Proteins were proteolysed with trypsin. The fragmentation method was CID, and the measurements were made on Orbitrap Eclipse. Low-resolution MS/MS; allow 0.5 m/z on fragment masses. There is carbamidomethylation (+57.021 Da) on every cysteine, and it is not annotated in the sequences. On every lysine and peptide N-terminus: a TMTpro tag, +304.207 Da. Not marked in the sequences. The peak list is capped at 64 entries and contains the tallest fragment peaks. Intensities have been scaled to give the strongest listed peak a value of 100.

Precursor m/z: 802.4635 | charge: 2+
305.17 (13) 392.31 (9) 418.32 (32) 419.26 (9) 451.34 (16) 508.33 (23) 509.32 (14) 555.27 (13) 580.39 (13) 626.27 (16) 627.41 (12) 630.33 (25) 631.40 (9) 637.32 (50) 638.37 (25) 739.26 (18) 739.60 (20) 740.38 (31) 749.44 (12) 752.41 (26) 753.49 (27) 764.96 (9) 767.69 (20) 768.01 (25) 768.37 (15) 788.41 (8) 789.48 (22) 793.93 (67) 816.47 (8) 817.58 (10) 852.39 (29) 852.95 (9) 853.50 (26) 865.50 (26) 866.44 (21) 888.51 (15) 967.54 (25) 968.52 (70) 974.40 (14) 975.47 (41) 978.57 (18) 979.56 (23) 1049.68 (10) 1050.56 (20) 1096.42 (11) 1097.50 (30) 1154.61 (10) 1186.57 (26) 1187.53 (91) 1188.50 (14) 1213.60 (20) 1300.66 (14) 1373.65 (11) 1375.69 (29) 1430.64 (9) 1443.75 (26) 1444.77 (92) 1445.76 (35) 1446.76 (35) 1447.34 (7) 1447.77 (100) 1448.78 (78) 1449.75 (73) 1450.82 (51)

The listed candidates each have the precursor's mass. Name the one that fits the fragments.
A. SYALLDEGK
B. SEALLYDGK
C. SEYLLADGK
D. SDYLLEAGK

A. b and y ion matches: 14 for A, 4 for B, 4 for C and 5 for D.

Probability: 99%
Fragment ions: [(451.34, "y1"), (508.33, "y2"), (637.32, "y3"), (752.41, "y4"), (865.50, "y5"), (978.57, "y6"), (1049.68, "y7"), (392.31, "b1"), (555.27, "b2"), (626.27, "b3"), (852.39, "b5"), (967.54, "b6"), (793.93, "prec-H2O^2+"), (638.37, "y3 13C")]